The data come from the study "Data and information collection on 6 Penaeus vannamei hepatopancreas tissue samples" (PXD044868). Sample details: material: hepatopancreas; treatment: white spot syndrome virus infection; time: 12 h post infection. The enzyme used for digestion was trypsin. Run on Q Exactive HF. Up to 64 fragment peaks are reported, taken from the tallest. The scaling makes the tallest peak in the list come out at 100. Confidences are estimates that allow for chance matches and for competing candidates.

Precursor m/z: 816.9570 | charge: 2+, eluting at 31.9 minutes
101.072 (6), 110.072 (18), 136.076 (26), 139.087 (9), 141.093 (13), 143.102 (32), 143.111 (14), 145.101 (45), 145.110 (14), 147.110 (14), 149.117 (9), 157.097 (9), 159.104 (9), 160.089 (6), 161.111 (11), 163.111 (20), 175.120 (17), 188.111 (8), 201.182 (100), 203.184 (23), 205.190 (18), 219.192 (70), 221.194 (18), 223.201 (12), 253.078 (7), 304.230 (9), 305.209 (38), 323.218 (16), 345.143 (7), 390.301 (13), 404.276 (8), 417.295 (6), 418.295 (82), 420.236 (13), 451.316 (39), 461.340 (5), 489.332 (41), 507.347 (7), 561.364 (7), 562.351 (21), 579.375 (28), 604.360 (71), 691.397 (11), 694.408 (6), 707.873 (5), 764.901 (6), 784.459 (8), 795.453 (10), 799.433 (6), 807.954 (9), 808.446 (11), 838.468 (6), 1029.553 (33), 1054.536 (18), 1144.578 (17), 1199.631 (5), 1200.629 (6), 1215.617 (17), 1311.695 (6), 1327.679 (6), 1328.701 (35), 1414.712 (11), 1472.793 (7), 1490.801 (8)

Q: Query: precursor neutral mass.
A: Multiplying (m/z − 1.00728) by 2 gives a neutral mass of 1631.899 Da.

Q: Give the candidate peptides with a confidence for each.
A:
  [+304.2054]-LAN[+0.9840]SFTDQK[+304.2054] (0.99)

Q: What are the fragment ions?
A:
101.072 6 Q immonium
110.072 18 ?
136.076 26 ?
139.087 9 ?
141.093 13 ?
143.102 32 ?
143.111 14 ?
145.101 45 ?
145.110 14 ?
147.110 14 ?
149.117 9 ?
157.097 9 ?
159.104 9 ?
160.089 6 ?
161.111 11 ?
163.111 20 ?
175.120 17 ?
188.111 8 ?
201.182 100 ?
203.184 23 ?
205.190 18 ?
219.192 70 ?
221.194 18 ?
223.201 12 ?
253.078 7 ?
304.230 9 ?
305.209 38 ?
323.218 16 ?
345.143 7 internal TDQ
390.301 13 a1
404.276 8 ?
417.295 6 ?
418.295 82 b1
420.236 13 ?
451.316 39 y1
461.340 5 a2
489.332 41 b2
507.347 7 ?
561.364 7 y2-H2O
562.351 21 y2-NH3
579.375 28 y2
604.360 71 b3
691.397 11 b4
694.408 6 y3
707.873 5 ?
764.901 6 ?
784.459 8 ?
795.453 10 y4
799.433 6 ?
807.954 9 precursor-H2O++
808.446 11 precursor-NH3++
838.468 6 b5
1029.553 33 y6
1054.536 18 b7
1144.578 17 y7
1199.631 5 ?
1200.629 6 ?
1215.617 17 y8
1311.695 6 ?
1327.679 6 ?
1328.701 35 ?
1414.712 11 ?
1472.793 7 ?
1490.801 8 ?

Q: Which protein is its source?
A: Profilin (A5J297), residues 46 to 54 (other genes whose proteins hold it: 1).

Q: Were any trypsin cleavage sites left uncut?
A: No.

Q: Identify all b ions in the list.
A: b1, b2, b3, b4, b5 and b7.

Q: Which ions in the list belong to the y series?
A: y1, y2, y3, y4, y6, y7 and y8.